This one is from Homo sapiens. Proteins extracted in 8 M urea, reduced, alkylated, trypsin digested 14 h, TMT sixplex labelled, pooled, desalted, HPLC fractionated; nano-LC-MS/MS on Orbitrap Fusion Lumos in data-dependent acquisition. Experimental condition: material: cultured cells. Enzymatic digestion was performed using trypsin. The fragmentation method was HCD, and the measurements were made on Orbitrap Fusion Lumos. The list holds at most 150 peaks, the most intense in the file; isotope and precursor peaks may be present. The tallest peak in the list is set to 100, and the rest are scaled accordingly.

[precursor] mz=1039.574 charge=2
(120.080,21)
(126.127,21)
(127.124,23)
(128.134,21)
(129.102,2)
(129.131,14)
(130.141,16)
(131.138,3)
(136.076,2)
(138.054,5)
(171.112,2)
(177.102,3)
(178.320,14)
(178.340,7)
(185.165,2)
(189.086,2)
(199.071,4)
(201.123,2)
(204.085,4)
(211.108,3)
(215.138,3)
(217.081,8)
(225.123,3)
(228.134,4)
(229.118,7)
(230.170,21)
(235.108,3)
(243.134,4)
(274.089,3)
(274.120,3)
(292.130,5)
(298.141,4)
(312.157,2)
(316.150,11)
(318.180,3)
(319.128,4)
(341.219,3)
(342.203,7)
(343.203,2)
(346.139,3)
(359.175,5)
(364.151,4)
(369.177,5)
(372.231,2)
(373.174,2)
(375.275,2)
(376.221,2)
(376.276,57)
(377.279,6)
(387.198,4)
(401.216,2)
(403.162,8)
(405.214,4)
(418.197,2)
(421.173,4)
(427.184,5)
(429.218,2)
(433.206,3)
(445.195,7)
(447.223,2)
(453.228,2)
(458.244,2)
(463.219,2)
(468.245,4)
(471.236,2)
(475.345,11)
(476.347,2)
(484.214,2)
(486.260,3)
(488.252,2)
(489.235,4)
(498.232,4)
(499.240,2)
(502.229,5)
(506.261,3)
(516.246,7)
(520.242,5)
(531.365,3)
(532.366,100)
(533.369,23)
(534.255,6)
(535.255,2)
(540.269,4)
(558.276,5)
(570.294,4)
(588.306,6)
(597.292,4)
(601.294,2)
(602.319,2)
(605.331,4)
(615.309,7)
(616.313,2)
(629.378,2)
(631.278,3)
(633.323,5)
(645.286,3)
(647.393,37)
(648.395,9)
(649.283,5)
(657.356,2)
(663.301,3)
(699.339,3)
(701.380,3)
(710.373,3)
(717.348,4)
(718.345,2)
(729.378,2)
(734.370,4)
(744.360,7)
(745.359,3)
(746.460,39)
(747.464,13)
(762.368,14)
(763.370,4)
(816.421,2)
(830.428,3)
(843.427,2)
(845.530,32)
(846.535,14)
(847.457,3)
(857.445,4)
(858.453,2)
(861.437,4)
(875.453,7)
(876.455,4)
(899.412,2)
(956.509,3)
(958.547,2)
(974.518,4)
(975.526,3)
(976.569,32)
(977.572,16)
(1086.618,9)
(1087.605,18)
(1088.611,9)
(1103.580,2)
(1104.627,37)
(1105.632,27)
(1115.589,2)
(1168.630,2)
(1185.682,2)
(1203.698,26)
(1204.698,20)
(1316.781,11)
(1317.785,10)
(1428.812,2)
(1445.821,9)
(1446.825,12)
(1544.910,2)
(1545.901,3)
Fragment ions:
120.080,imm. F
126.127,reporter
127.124,reporter
128.134,reporter
129.131,reporter
130.141,reporter
131.138,reporter
171.112,b2
189.086,int SE-CO
199.071,int SE-H2O
201.123,int EV-CO
211.108,int EV-H2O
215.138,int EL-CO
217.081,int SE
225.123,int EL-H2O
228.134,int VQ
229.118,int EV
230.170,intact tag
235.108,int FS
243.134,int EL
274.120,int GFS-H2O
292.130,int GFS
298.141,int SEV-H2O
316.150,int SEV
318.180,b3
341.219,int LVQ
342.203,int VEL
343.203,int VEL isotope
346.139,int FSE-H2O
359.175,int VQM
364.151,int FSE
376.276,y1
377.279,y1 isotope
387.198,b4-H2O
405.214,b4
421.173,int GFSE
445.195,int SEVE
458.244,int VQMV
463.219,int FSEV
475.345,y2
476.347,y2 isotope
506.261,a5
516.246,b5-H2O
532.366,y3
533.369,y3 isotope
534.255,b5
535.255,b5 isotope
605.331,a6
615.309,b6-H2O
616.313,b6-H2O isotope
629.378,y4-H2O
633.323,b6
647.393,y4
648.395,y4 isotope
734.370,a7
744.360,b7-H2O
745.359,b7-H2O isotope
746.460,y5
747.464,y5 isotope
762.368,b7
763.370,b7 isotope
845.530,y6
846.535,y6 isotope
847.457,a8
857.445,b8-H2O
858.453,b8-H2O isotope
875.453,b8
876.455,b8 isotope
956.509,b9-H2O
974.518,b9
975.526,b9 isotope
976.569,y7
977.572,y7 isotope
1086.618,y8-H2O
1087.605,y8-NH3
1088.611,y8-NH3 isotope
1104.627,y8
1105.632,y8 isotope
1185.682,y9-H2O
1203.698,y9
1204.698,y9 isotope
1316.781,y10
1317.785,y10 isotope
1445.821,y11
1446.825,y11 isotope
Leading candidate: LGFSEVELVQMVVDGVK[+229.1629] (almost certain, 99%)
Modifications: a TMT 6/10/11-plex tag on K17
Chemical formula: C91[13C]4H157N20[15N]O28S
Monoisotopic mass: 2077.1332 Da
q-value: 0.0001
Measured neutral mass: 2077.133 Da
Order not fixed by the main ion series: L1-G2